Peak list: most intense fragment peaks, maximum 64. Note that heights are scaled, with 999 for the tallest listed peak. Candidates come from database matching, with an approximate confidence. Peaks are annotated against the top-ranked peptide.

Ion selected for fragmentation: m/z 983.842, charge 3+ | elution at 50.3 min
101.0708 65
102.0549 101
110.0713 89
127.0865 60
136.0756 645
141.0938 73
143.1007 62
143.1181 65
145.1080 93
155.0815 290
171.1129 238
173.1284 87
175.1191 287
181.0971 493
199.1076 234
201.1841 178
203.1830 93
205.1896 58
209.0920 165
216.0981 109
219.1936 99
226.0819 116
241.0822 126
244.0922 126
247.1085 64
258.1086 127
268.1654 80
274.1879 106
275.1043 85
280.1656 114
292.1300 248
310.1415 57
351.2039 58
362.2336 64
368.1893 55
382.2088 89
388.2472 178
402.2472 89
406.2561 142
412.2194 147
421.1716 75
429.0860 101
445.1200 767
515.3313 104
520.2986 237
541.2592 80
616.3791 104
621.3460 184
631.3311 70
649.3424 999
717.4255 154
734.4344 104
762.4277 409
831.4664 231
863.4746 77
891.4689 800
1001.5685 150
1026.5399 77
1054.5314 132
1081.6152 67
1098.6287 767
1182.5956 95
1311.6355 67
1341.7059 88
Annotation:
175.1191,y_1
274.1879,y_2
402.2472,y_3
515.3313,y_4
616.3791,y_5
717.4255,y_6
831.4664,y_7
1001.5685,y_9
1098.6287,y_10
1341.7059,y_12
406.2561,b_1
520.2986,b_2
649.3424,b_3
762.4277,b_4
891.4689,b_5
1054.5314,b_6
1182.5956,b_7
1311.6355,b_8
1081.6152,y_10-NH3
631.3311,b_3-H2O
621.3460,a_3
734.4344,a_4
863.4746,a_5
1026.5399,a_6
127.0865,internal-PG-CO
143.1181,internal-GL-CO
155.0815,internal-PG
171.1129,internal-GL
181.0971,internal-PT-H2O
199.1076,internal-PT
216.0981,internal-NT
226.0819,internal-NE-H2O
244.0922,internal-NE
258.1086,internal-QE
268.1654,internal-PGL
292.1300,internal-YQ
382.2088,internal-PGLN
412.2194,internal-PTVN
421.1716,internal-EYQ
541.2592,internal-PTVNE
101.0708,immonium Q
102.0549,immonium E
136.0756,immonium Y
Ranked matches:
1) [iTRAQ8plex]-TNEIEYQEPTVNEPGLNTTLQVR: secure
Intensity explained: 77%
Cleavages seen: 18 of 22
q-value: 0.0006
Protein: Calcium uptake protein 2, mitochondrial (Micu2, F1LMJ8)
Residues: 241-263

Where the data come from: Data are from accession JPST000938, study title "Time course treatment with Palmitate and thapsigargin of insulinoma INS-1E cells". The sample was prepared from Rattus rattus. The sample: material: INS-1E insulinoma cells; strain: INS-1E. Enzyme: trypsin. Instrument: LTQ Orbitrap Velos, HCD.